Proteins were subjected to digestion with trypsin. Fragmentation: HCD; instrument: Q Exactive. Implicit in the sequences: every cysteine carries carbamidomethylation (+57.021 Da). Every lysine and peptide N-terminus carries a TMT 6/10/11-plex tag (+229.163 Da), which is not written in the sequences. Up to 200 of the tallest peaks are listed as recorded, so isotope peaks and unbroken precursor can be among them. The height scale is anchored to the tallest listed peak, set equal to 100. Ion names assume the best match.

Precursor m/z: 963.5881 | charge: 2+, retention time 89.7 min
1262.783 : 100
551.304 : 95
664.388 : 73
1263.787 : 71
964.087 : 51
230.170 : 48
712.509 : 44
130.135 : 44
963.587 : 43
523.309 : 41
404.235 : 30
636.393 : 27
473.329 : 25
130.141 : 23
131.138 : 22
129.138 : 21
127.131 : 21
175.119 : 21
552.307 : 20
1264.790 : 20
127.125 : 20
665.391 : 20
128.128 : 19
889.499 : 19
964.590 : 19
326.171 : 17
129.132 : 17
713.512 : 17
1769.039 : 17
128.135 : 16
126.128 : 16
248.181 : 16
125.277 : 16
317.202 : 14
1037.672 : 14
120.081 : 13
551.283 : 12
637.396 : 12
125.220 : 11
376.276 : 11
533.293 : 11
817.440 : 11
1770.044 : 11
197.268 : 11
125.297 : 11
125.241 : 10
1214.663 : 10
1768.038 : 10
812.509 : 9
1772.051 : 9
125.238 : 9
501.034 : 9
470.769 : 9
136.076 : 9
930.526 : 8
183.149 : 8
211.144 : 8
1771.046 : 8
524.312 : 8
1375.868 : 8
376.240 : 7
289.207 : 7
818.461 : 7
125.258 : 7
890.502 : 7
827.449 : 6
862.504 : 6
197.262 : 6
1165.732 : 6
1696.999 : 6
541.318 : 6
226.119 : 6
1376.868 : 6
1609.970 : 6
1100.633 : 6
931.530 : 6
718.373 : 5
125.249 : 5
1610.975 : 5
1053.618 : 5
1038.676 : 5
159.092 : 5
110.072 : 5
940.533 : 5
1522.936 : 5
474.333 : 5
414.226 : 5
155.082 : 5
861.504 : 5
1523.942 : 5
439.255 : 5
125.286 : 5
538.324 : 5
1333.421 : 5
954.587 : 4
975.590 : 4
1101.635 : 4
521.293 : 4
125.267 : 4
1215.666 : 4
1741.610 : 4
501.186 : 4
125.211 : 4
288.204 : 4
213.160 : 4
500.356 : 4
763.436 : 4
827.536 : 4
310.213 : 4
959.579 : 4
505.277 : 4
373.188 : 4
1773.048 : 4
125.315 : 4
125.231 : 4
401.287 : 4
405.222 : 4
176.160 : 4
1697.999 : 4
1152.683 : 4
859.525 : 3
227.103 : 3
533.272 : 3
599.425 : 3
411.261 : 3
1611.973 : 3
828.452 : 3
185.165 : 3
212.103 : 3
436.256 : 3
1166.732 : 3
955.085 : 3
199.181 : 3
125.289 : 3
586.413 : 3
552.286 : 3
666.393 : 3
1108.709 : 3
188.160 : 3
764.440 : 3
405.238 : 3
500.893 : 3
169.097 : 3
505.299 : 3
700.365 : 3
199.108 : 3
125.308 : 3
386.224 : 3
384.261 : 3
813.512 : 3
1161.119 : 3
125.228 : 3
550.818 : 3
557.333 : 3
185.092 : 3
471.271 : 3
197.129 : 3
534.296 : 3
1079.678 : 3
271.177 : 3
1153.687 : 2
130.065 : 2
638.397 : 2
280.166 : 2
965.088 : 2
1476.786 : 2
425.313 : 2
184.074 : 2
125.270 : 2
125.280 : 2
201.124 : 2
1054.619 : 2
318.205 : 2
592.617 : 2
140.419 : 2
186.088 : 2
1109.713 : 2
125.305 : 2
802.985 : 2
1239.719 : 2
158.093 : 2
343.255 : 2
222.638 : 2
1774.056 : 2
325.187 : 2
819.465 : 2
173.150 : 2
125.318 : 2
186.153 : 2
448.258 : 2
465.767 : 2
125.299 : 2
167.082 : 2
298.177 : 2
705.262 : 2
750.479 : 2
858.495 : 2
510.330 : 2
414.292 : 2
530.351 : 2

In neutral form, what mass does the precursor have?
By the relation M = (m/z − 1.00728) × 2, M is 1925.162 Da.

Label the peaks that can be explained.
y1 +R 175.119; y2 +L 288.204; y3 +L 401.287; y4 +V 500.356; y5 +V 599.425; y6 +I 712.509; y7 +D 827.536; y9 +PL 1037.672; y10 +A 1108.709; y11 +G 1165.732; y12 +P 1262.783; y13 +I 1375.868; y14 +F 1522.936; y15 +S 1609.970; b1 +S 317.202; b2 +S 404.235; b3 +F 551.304; b4 +I 664.388; b6 +PG 818.461; b7 +A 889.499; b10 +PLD 1214.663; y1-NH3 158.093; y2-NH3 271.177; y3-NH3 384.261; y9-H2O^2 510.330; b2-H2O 386.224; b3-H2O 533.293; a1 289.207; a2 376.240; a3 523.309; a4 636.393; a7 861.504; precursor-H2O^2 954.587; precursor^2 963.587; PG internal 155.082; AP internal 169.097; IP-CO internal 183.149; IV-CO internal 185.165; IP internal 211.144; IV internal 213.160; PGA internal 226.119; PLD internal 326.171; IVVL internal 425.313; PGAPL internal 436.256; PLDI internal 439.255; PLDIV internal 538.324; PGAPLD internal 551.283; PLDIVV internal 637.396; imm(F) 120.081; tag ion 230.170; reporter ion 126.128; reporter ion 127.125; reporter ion 127.131; reporter ion 128.128; reporter ion 128.135; reporter ion 129.132; reporter ion 129.138; reporter ion 130.135; reporter ion 130.141; reporter ion 131.138; b1 iso1 318.205; b2 iso1 405.238; a3 iso1 524.312; b3-H2O iso1 534.296; PGAPLD internal iso1 552.286; b3 iso1 552.307; PLDIVV internal iso1 638.397; b4 iso1 665.391; b4 iso2 666.393; y6 iso1 713.512; b6 iso1 819.465; b7 iso1 890.502; precursor-H2O^2 iso1 955.085; precursor^2 iso1 964.087; precursor^2 iso2 964.590; precursor^2 iso3 965.088; y9 iso1 1038.676; y10 iso1 1109.713; y11 iso1 1166.732; b10 iso1 1215.666; y12 iso1 1263.787; y12 iso2 1264.790; y13 iso1 1376.868; y14 iso1 1523.942; y15 iso1 1610.975; y15 iso2 1611.973

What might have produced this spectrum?
SSFIPGAPLDIVVLLR
Probability correct: 99%

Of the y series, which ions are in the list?
y1, y2, y3, y4, y5, y6, y7, y9, y10, y11, y12, y13, y14 and y15.